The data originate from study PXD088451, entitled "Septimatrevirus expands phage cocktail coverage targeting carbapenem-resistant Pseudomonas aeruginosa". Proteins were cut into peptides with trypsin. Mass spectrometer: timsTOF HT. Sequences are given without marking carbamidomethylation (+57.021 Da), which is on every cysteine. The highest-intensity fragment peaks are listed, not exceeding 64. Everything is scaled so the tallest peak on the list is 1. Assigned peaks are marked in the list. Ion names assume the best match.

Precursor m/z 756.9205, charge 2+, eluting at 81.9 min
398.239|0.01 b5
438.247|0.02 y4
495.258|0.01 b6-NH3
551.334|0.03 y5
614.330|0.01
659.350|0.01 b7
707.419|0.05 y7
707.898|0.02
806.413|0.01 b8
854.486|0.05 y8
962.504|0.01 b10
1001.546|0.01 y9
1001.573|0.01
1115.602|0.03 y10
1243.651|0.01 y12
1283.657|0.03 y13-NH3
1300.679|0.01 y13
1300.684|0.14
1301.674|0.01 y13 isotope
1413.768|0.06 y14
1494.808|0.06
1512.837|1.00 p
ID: VIGGANFFGVLGHPK
ID confidence: 0.99
Modifications: none
Calculated monoisotopic mass: 1511.8249 Da
Share of listed intensity explained: 85%
Backbone bonds with an ion: 9 of 14
Protein match: Virion protein (A0A6M4B7P5)
Location: 78-92
Neutral mass: 1511.826 Da
Order not fixed by the main ion series: G4-A5, G9-V10, G12-K15